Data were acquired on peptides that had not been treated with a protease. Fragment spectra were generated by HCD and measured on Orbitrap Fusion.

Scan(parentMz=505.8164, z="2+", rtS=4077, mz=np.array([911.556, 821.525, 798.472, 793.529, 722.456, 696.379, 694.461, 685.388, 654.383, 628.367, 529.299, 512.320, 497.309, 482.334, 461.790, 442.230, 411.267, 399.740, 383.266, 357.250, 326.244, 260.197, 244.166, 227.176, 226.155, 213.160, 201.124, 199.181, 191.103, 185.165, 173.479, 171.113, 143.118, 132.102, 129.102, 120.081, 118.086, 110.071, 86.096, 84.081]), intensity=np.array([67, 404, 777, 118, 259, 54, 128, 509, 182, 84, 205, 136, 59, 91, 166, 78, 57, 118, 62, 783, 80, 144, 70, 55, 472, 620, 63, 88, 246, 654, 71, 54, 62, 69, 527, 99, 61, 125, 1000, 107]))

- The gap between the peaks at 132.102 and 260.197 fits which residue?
  The gap amounts to 128.095; the matching residue is lysine (K) at residue mass 128.095.

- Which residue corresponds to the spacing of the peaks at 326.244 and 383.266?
  Gap 57.022: glycine (G), residue mass 57.021.

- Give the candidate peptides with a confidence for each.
    VLLGVGDPKI (99%)

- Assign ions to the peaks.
  84.081 Imm-K-NH3, 86.096 Imm-L/I, 132.102 y1, 143.118 int LG-CO, 171.113 int LG, 185.165 a2, 199.181 int LL-CO, 213.160 b2, 226.155 int PK, 227.176 int LL, 260.197 y2, 326.244 b3, 357.250 y3, 383.266 b4, 399.740 y8++, 482.334 b5, 529.299 y5, 628.367 y6, 654.383 b7, 685.388 y7, 798.472 y8, 911.556 y9

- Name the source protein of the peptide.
  Nucleolar protein 56 (NOP56, O00567), residues 91 to 100.

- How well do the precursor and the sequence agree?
  The computed m/z is 505.8159; the error is therefore +1.1 ppm.

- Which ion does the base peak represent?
  The peak at m/z 86.096 belongs to Imm-L/I, i.e. the immonium ion of leucine or isoleucine.